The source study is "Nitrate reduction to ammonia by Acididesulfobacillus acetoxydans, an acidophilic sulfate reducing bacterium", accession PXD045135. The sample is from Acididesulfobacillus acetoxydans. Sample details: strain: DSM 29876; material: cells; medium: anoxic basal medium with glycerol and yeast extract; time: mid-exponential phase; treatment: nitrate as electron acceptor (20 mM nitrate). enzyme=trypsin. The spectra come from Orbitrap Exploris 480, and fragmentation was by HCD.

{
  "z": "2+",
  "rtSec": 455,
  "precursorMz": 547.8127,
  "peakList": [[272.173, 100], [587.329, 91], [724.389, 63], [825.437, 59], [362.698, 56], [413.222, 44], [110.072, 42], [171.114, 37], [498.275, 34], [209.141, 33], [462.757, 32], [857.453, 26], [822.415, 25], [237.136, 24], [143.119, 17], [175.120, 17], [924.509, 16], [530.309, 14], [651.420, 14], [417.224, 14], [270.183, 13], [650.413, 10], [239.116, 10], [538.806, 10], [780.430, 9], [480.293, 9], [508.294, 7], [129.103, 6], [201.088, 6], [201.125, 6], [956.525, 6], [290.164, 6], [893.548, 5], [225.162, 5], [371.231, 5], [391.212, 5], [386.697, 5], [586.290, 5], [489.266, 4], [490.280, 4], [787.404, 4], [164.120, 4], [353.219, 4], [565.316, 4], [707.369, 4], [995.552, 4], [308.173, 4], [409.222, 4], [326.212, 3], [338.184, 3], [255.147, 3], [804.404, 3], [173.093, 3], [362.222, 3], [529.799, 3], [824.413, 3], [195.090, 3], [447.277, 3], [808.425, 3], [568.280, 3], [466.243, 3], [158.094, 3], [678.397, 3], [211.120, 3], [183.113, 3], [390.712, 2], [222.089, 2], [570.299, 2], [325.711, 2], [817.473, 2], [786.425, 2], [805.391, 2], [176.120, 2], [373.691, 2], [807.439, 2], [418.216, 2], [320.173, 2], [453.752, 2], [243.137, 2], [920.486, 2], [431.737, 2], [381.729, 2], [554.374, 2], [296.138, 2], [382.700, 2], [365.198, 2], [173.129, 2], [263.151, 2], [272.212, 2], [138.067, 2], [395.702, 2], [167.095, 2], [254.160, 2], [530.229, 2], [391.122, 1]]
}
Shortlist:
* VAVTHGLGNAR, 99%
Modifications: none
Chemical formula: C46H79N17O14
Calculated mass: 1093.5992 Da
Share of listed intensity explained: 63%
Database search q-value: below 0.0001
Taxon: Acididesulfobacillus acetoxydans
Neutral mass: 1093.611 Da
Order not shown by the fragments: G8-A10
What each peak is: immonium H = 110.072, a2 = 143.119, y1-NH3 = 158.094, int. HG-CO = 167.095, b2 = 171.114, int. VT-CO = 173.129, y1 = 175.120, int. VT-H2O = 183.113, int. HG = 195.090, int. VT = 201.125, int. TH-CO = 211.120, int. TH = 239.116, b3 = 270.183, int. THG = 296.138, int. VTH-H2O = 320.173, int. VTH = 338.184, b4-H2O = 353.219, y7 2+ = 362.698, b4 = 371.231, int. AVTH = 409.222, y8 2+ = 413.222, y4 = 417.224, y9-H2O 2+ = 453.752, y9 2+ = 462.757, a5 = 480.293, y10-H2O 2+ = 489.266, b5-H2O = 490.280, y10 2+ = 498.275, b5 = 508.294, y5 = 530.309, p-H2O 2+ = 538.806, b6 = 565.316, y6-NH3 = 570.299, y6 = 587.329, b7 = 678.397, y7-NH3 = 707.369, y7 = 724.389, y8 = 825.437, y9 = 924.509, y10 = 995.552
Another precursor seems to contribute: HVAGTQLDPR, charge 2, m/z 547.29; its peaks: b2 = 237.136, y2 = 272.173, b3 = 308.173, b4 = 365.198, b5 = 466.243, b8 = 822.415, y8 = 857.453, y9 = 956.525